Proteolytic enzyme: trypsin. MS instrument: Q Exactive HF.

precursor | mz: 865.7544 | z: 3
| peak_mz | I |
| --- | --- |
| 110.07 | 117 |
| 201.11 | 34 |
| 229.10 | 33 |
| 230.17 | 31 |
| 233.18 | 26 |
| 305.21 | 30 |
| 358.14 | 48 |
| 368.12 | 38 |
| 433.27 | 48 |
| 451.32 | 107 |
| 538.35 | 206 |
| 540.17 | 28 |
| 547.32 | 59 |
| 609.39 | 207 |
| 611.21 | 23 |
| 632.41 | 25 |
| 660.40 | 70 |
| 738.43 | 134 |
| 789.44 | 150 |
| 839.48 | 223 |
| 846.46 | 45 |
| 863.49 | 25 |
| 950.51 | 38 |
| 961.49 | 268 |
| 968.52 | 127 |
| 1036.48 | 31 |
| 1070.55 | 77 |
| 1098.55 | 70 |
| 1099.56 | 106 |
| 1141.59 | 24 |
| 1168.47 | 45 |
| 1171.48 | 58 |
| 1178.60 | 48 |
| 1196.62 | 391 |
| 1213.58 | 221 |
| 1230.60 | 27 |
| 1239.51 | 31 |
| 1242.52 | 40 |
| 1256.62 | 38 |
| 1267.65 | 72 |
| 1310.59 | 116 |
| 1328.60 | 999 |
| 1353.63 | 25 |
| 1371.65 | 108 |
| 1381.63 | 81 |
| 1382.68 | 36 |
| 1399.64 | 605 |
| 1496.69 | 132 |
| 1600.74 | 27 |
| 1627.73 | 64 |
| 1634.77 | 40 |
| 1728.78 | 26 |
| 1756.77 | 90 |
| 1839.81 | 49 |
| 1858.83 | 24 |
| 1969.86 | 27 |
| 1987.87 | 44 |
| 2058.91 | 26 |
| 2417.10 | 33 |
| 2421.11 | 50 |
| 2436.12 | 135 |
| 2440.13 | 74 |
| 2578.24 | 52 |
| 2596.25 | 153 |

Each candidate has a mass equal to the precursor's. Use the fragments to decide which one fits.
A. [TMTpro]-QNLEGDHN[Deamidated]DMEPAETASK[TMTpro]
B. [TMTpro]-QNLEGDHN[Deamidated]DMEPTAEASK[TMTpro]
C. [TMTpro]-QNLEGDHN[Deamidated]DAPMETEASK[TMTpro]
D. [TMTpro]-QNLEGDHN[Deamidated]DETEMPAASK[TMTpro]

[TMTpro]-QNLEGDHN[Deamidated]DAPMETEASK[TMTpro], option C. Matching b and y ions: 17 for A, 16 for B, 24 for C and 15 for D.

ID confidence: 99%
Peak labels: 1328.60 = b9 | 1399.64 = b10 | 1196.62 = y8 | 961.49 = b6 | 839.48 = y5 | 1213.58 = b8 | 609.39 = y3 | 538.35 = y2 | 789.44 = b4 | 738.43 = y4 | 1496.69 = b11 | 968.52 = y6 | 110.07 = Imm-H | 1310.59 = b9-H2O | 1371.65 = a10 | 451.32 = y1 | 1099.56 = y7 | 1756.77 = b13 | 1381.63 = b10-H2O | 1070.55 = a7 | 1267.65 = y9 | 1098.55 = b7 | 660.40 = b3 | 1627.73 = b12 | 547.32 = b2 | 1839.81 = b14-H2O | 358.14 = int(PME) | 433.27 = b1 | 1178.60 = y8-H2O | 846.46 = b5 | 1634.77 = y12 | 368.12 = int(DHN[Deamidated]) | 950.51 = y6-H2O | 1382.68 = y10 | 201.11 = int(PM-CO) | 229.10 = int(PM) | 305.21 = cleaved tag | 1969.86 = b15-NH3 | 1728.78 = a13 | 632.41 = a3